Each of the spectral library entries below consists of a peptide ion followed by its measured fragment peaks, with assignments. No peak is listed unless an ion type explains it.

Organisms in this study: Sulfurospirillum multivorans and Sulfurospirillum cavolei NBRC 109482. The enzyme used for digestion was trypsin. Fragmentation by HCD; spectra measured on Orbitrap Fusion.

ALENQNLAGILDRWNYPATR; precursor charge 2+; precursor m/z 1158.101
m/z=136.076 i=0.042 ion=immonium Y
m/z=157.108 i=0.051 ion=y(1)-H2O
m/z=157.133 i=0.046 ion=a(2)
m/z=175.119 i=0.388 ion=y(1)
m/z=185.128 i=0.054 ion=b(2)
m/z=276.166 i=0.045 ion=y(2)
m/z=427.230 i=0.233 ion=y(4)-NH3
m/z=444.257 i=0.375 ion=y(4)
m/z=556.272 i=0.082 ion=b(5)
m/z=590.294 i=0.047 ion=y(5)-NH3
m/z=607.321 i=0.131 ion=y(5)
m/z=653.289 i=0.099 ion=b(6)-NH3
m/z=670.315 i=0.093 ion=b(6)
m/z=721.362 i=0.071 ion=y(6)
m/z=766.373 i=0.098 ion=b(7)-NH3
m/z=766.902 i=0.088 ion=y(13)²⁺
m/z=783.402 i=0.140 ion=b(7)
m/z=823.445 i=0.046 ion=y(14)²⁺
m/z=837.409 i=0.073 ion=b(8)-NH3
m/z=854.437 i=0.082 ion=b(8)
m/z=880.466 i=0.055 ion=y(15)²⁺
m/z=907.442 i=0.240 ion=y(7)
m/z=911.460 i=0.045 ion=b(9)
m/z=944.495 i=0.060 ion=y(16)²⁺
m/z=993.004 i=0.074 ion=y(17)-NH3²⁺
m/z=1001.517 i=0.527 ion=y(17)²⁺
m/z=1007.514 i=0.049 ion=b(10)-NH3
m/z=1024.543 i=0.077 ion=b(10)
m/z=1046.518 i=0.084 ion=y(8)-NH3
m/z=1063.544 i=0.767 ion=y(8)
m/z=1149.093 i=0.295 ion=precursor-H2O²⁺
m/z=1149.589 i=1.000 ion=precursor-NH3²⁺
m/z=1161.539 i=0.060 ion=y(9)-NH3
m/z=1252.653 i=0.164 ion=b(12)
m/z=1274.630 i=0.114 ion=y(10)-NH3
m/z=1408.754 i=0.056 ion=b(13)
m/z=1444.736 i=0.152 ion=y(12)-NH3
m/z=1515.775 i=0.110 ion=y(13)-NH3
m/z=1708.879 i=0.053 ion=b(15)
m/z=1871.933 i=0.108 ion=b(16)
Certainty: 99%

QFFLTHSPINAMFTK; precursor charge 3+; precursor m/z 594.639
m/z=110.071 i=0.368 ion=immonium H
m/z=120.081 i=1.000 ion=immonium F
m/z=129.102 i=0.328 ion=y(1)-H2O
m/z=130.086 i=0.116 ion=y(1)-NH3
m/z=147.113 i=0.196 ion=y(1)
m/z=158.092 i=0.106 ion=int. NA-CO
m/z=186.087 i=0.078 ion=int. NA
m/z=225.098 i=0.097 ion=int. HS
m/z=239.114 i=0.182 ion=int. TH
m/z=248.139 i=0.202 ion=a(2)
m/z=248.160 i=0.230 ion=y(2)
m/z=258.124 i=0.128 ion=b(2)-H2O
m/z=317.128 i=0.074 ion=int. NAM
m/z=326.146 i=0.114 ion=int. THS
m/z=378.695 i=0.134 ion=b(6)-H2O²⁺
m/z=395.204 i=0.091 ion=a(3)
m/z=395.228 i=0.182 ion=y(3)
m/z=405.192 i=0.085 ion=b(3)-H2O
m/z=406.176 i=0.149 ion=b(3)-NH3
m/z=422.211 i=0.160 ion=b(7)-H2O²⁺
m/z=461.247 i=0.120 ion=y(8)²⁺
m/z=518.276 i=0.071 ion=b(4)-H2O
m/z=526.270 i=0.142 ion=y(4)
m/z=564.287 i=0.109 ion=y(10)-H2O²⁺
m/z=573.292 i=0.075 ion=y(10)²⁺
m/z=597.307 i=0.135 ion=y(5)
m/z=619.324 i=0.066 ion=b(5)-H2O
m/z=619.820 i=0.122 ion=b(11)-H2O²⁺
m/z=623.816 i=0.091 ion=y(11)²⁺
m/z=711.350 i=0.379 ion=y(6)
m/z=744.887 i=0.068 ion=y(13)-H2O²⁺
m/z=753.894 i=0.066 ion=y(13)²⁺
m/z=754.394 i=0.090 ion=y(13)²⁺ iso1
m/z=824.435 i=0.086 ion=y(7)
m/z=844.399 i=0.143 ion=b(7)-NH3
m/z=921.487 i=0.429 ion=y(8)
m/z=1008.519 i=0.231 ion=y(9)
Certainty: 99%

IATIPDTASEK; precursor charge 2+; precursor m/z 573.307
m/z=129.102 i=0.358 ion=y(1)-H2O
m/z=130.086 i=0.090 ion=y(1)-NH3
m/z=147.113 i=0.193 ion=y(1)
m/z=157.134 i=0.192 ion=a(2)
m/z=173.092 i=0.035 ion=int. AT
m/z=185.129 i=0.242 ion=b(2)
m/z=187.144 i=0.164 ion=int. TI-CO
m/z=197.128 i=0.063 ion=int. TI-H2O
m/z=215.139 i=0.097 ion=int. TI
m/z=258.145 i=0.042 ion=y(2)-H2O
m/z=268.166 i=0.270 ion=b(3)-H2O
m/z=286.176 i=0.198 ion=b(3)
m/z=363.188 i=0.044 ion=y(3)
m/z=374.180 i=0.102 ion=y(7)²⁺
m/z=381.250 i=0.064 ion=b(4)-H2O
m/z=535.273 i=0.107 ion=y(5)
m/z=729.343 i=0.049 ion=y(7)-H2O
m/z=747.353 i=1.000 ion=y(7)
m/z=852.447 i=0.099 ion=b(9)-H2O
m/z=860.437 i=0.068 ion=y(8)
m/z=961.485 i=0.197 ion=y(9)
m/z=1032.522 i=0.075 ion=y(10)
Certainty: 99%

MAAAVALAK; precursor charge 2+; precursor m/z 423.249
m/z=129.102 i=0.212 ion=y(1)-H2O
m/z=130.086 i=0.097 ion=y(1)-NH3
m/z=143.081 i=0.072 ion=int. AA
m/z=147.113 i=0.230 ion=y(1)
m/z=171.113 i=0.063 ion=int. AV
m/z=175.090 i=1.000 ion=a(2)
m/z=185.128 i=0.048 ion=int. AL
m/z=200.139 i=0.056 ion=y(2)-H2O
m/z=201.123 i=0.418 ion=y(2)-NH3
m/z=203.085 i=0.485 ion=b(2)
m/z=214.119 i=0.109 ion=int. AAA
m/z=218.150 i=0.321 ion=y(2)
m/z=242.150 i=0.289 ion=int. AAV
m/z=256.165 i=0.062 ion=int. ALA
m/z=274.122 i=0.175 ion=b(3)
m/z=284.197 i=0.055 ion=int. VAL
m/z=313.187 i=0.368 ion=int. AAAV
m/z=331.234 i=0.233 ion=y(3)
m/z=355.234 i=0.105 ion=int. AVAL
m/z=402.271 i=0.321 ion=y(4)
m/z=501.340 i=0.208 ion=y(5)
m/z=572.377 i=0.270 ion=y(6)
m/z=643.414 i=0.603 ion=y(7)
m/z=714.451 i=0.449 ion=y(8)
Certainty: 99%

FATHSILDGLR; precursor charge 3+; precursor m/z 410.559
m/z=110.071 i=0.242 ion=immonium H
m/z=120.081 i=1.000 ion=immonium F
m/z=158.092 i=0.044 ion=y(1)-NH3
m/z=173.128 i=0.035 ion=int. SI-CO
m/z=175.119 i=0.172 ion=y(1)
m/z=191.118 i=0.101 ion=a(2)
m/z=201.123 i=0.026 ion=int. SI
m/z=219.113 i=0.032 ion=b(2)
m/z=225.098 i=0.074 ion=int. HS
m/z=239.114 i=0.126 ion=int. TH
m/z=286.140 i=0.027 ion=int. LDG
m/z=292.140 i=0.028 ion=int. ATH-H2O
m/z=308.135 i=0.026 ion=int. THS-H2O
m/z=310.151 i=0.037 ion=int. ATH
m/z=326.146 i=0.036 ion=int. THS
m/z=328.198 i=0.029 ion=y(3)-NH3
m/z=345.224 i=0.490 ion=y(3)
m/z=397.183 i=0.040 ion=int. ATHS
m/z=443.225 i=0.035 ion=b(8)²⁺
m/z=446.754 i=0.097 ion=y(8)-H2O²⁺
m/z=455.759 i=0.102 ion=y(8)²⁺
m/z=460.252 i=0.250 ion=y(4)
m/z=506.283 i=0.024 ion=y(9)²⁺
m/z=526.241 i=0.066 ion=b(5)-H2O
m/z=544.252 i=0.065 ion=b(5)
m/z=573.336 i=0.230 ion=y(5)
m/z=639.326 i=0.037 ion=b(6)-H2O
m/z=686.420 i=0.113 ion=y(6)
m/z=755.442 i=0.036 ion=y(7)-H2O
m/z=773.452 i=0.349 ion=y(7)
m/z=910.511 i=0.031 ion=y(8)
Certainty: 99%

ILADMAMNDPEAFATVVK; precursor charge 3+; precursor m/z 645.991
m/z=129.102 i=0.285 ion=y(1)-H2O
m/z=130.086 i=0.168 ion=y(1)-NH3
m/z=147.113 i=0.389 ion=y(1)
m/z=199.108 i=0.243 ion=int. PE-CO
m/z=199.181 i=0.805 ion=a(2)
m/z=201.124 i=0.153 ion=int. TV
m/z=203.085 i=0.137 ion=int. MA
m/z=213.087 i=0.141 ion=int. DP
m/z=215.139 i=0.181 ion=y(4)-NH3²⁺
m/z=227.103 i=0.413 ion=int. PE
m/z=227.176 i=0.521 ion=b(2)
m/z=230.077 i=0.187 ion=int. ND
m/z=246.181 i=0.243 ion=y(2)
m/z=298.140 i=0.157 ion=int. PEA
m/z=300.156 i=0.314 ion=int. LAD
m/z=318.112 i=0.369 ion=int. ADM
m/z=361.118 i=0.191 ion=int. MND
m/z=389.149 i=0.239 ion=int. ADMA
m/z=413.240 i=0.192 ion=b(4)
m/z=431.197 i=0.184 ion=int. LADM
m/z=432.155 i=0.129 ion=int. AMND
m/z=446.298 i=0.236 ion=y(4)
m/z=481.272 i=0.853 ion=y(9)²⁺
m/z=517.335 i=0.366 ion=y(5)
m/z=544.280 i=0.144 ion=b(5)
m/z=615.318 i=0.332 ion=b(6)
m/z=664.404 i=0.647 ion=y(6)
m/z=735.442 i=0.838 ion=y(7)
m/z=864.485 i=0.397 ion=y(8)
m/z=961.537 i=1.000 ion=y(9)
m/z=975.429 i=0.218 ion=b(9)
m/z=1076.565 i=0.140 ion=y(10)
m/z=1190.607 i=0.120 ion=y(11)
Certainty: 99%